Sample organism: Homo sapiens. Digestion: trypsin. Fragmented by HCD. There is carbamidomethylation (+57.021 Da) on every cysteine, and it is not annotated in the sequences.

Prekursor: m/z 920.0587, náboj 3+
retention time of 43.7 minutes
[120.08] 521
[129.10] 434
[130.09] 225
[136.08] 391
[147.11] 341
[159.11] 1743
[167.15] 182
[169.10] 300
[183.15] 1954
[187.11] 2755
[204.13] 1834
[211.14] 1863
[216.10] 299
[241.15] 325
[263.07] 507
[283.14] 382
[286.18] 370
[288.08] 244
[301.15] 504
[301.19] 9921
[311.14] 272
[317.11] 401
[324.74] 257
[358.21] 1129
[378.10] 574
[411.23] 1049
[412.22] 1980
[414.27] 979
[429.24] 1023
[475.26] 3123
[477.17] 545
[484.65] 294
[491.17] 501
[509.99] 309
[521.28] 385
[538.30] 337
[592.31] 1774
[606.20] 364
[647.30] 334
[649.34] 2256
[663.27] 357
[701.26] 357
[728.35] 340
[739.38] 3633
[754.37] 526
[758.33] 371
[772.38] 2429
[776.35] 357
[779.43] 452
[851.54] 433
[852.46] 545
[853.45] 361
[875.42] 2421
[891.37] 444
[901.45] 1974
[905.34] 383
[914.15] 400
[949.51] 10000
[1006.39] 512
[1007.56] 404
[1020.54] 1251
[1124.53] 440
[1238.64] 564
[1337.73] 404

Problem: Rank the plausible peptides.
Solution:
* SVVDM(ox)DLDDTDDGDDNAPLFYQPGK (99%)

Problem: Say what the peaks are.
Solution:
m/z 120.08: Imm-F
m/z 129.10: y1-18
m/z 130.09: y1-17
m/z 136.08: Imm-Y
m/z 147.11: y1
m/z 159.11: a2
m/z 169.10: b2-18
m/z 183.15: internal PL-28
m/z 187.11: b2
m/z 204.13: y2
m/z 211.14: internal PL
m/z 263.07: internal DM(ox)
m/z 283.14: internal FY-28
m/z 286.18: b3
m/z 301.19: y3
m/z 311.14: internal FY
m/z 358.21: internal PLF
m/z 378.10: internal DM(ox)D
m/z 411.23: y4-18
m/z 412.22: y4-17
m/z 429.24: y4
m/z 475.26: y8^2+
m/z 477.17: internal VDM(ox)D
m/z 521.28: internal PLFY
m/z 592.31: y5
m/z 649.34: internal PLFYQ
m/z 663.27: b6
m/z 739.38: y6
m/z 776.35: b7
m/z 852.46: y7
m/z 891.37: b8
m/z 949.51: y8
m/z 1020.54: y9

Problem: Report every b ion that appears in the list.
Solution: b2, b3, b6, b7 and b8.